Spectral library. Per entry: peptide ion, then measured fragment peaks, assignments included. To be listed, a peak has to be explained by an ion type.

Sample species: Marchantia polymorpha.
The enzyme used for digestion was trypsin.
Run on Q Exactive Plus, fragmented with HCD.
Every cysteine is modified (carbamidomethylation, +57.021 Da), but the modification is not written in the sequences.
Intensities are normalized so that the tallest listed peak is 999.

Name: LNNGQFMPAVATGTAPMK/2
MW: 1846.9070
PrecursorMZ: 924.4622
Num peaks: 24
101.0711 72 imm(Q)
120.0810 49 imm(F)
147.1122 80 y1
228.1337 126 b2
230.1128 128 internal-ATG
300.1286 88 internal-NGQ
375.2053 157 y3
399.1999 57 b4
446.2412 99 y4
447.1960 49 internal-NGQF
510.2303 62 b5-NH3
527.2571 50 b5
604.3148 89 y6
657.3033 99 b6-NH3
674.3197 58 b6
705.3597 84 y7
776.3965 166 y8
788.3405 91 b7-NH3
875.4604 49 y9
1043.5544 999 y11
1174.5964 260 y12
1321.6593 252 y13
1432.7008 58 y14-NH3
1506.7393 86 y15
Posterior probability: 99%

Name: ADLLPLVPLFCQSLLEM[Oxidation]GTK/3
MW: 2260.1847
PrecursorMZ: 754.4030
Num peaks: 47
120.0803 270 imm(F)
129.1016 41 y1-H2O
133.0420 53 imm(C(cam))
147.1119 54 y1
183.1480 421 internal-LP-CO
187.0703 101 b2
211.1427 945 internal-LP
229.1174 42 internal-DL
272.1593 83 a3
289.0952 38 internal-CQ
300.1534 999 b3
305.1792 64 y3
308.1051 55 internal-FC
310.2107 380 internal-PLV
358.2103 89 internal-PLF
385.2437 99 a4
388.2150 44 y4-CH4SO
413.2362 129 b4
452.2155 119 y4
510.2900 44 b5
517.2548 89 y5-CH4SO
520.3470 44 internal-PLVPL
581.2543 147 y5
591.7750 54 y10++
623.3699 62 b6
630.3402 70 y6-CH4SO
646.2969 61 internal-PLFCQ
667.4160 53 internal-PLVPLF
694.3402 226 y6
694.4463 44 a7
722.4426 81 b7
733.3335 44 internal-PLFCQS
738.3752 184 y13-CH4SO++
743.4272 43 y7-CH4SO
761.3738 71 y13-H2O++
770.3754 591 y13++
807.4208 105 y7
819.9086 117 y14++
830.4500 49 y8-CH4SO
894.4538 232 y8
1005.4808 39 y9-NH3
1022.5028 98 y9
1118.5442 65 y10-CH4SO
1182.5386 145 y10
1329.6104 117 y11
1475.7460 154 y13-CH4SO
1539.7430 282 y13
Posterior probability: 99%

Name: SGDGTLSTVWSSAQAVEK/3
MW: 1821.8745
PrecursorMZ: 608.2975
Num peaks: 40
101.0713 33 imm(Q)
117.0659 63 a2
129.1021 56 y1-H2O
130.0856 51 y1-NH3
145.0604 172 b2
147.0760 34 internal-SS-CO
147.1124 125 y1
159.0777 43 internal-GT
159.0912 999 imm(W)
173.1282 42 internal-LS-CO
175.0707 38 internal-SS
200.1023 42 internal-AQ
201.1226 47 internal-LS
258.1426 88 y2-H2O
260.0859 67 b3
276.1548 115 y2
286.1547 36 internal-VW
358.1700 61 internal-SAQA
375.2226 88 y3
400.1434 108 b5-H2O
418.1559 65 b5
446.2609 142 y4
494.7388 109 y9-NH3++
503.2478 58 y9++
513.2289 189 b6-H2O
531.2385 100 b6
544.2732 51 y10-NH3++
557.2955 65 y5-NH3
574.3180 114 y5
600.2594 61 b7-H2O
645.3561 218 y6
701.3098 125 b8-H2O
719.3158 37 b8
732.3866 425 y7
800.3753 120 b9-H2O
818.3821 43 b9
819.4178 658 y8
987.4897 50 y9-H2O
988.4786 31 y9-NH3
1005.4965 529 y9
Posterior probability: 99%

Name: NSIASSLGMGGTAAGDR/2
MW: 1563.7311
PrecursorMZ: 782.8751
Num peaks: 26
174.0867 83 a2
175.1184 198 y1
184.0715 54 b2-H2O
189.0687 41 internal-GM
201.1227 37 internal-SI
202.0818 341 b2
287.1709 77 a3
297.1545 261 b3-H2O
298.1400 45 b3-NH3
315.1655 460 b3
347.1664 249 y3
386.2024 136 b4
418.2036 171 y4
455.2230 46 b5-H2O
489.2418 320 y5
542.2546 59 b6-H2O
590.2858 40 y6
647.3152 96 y7
704.3295 392 y8
835.3715 201 y9
892.3919 999 y10
1005.4783 321 y11
1092.5068 307 y12
1179.5399 523 y13
1232.5559 55 y14-H2O
1250.5770 606 y14
Posterior probability: 99%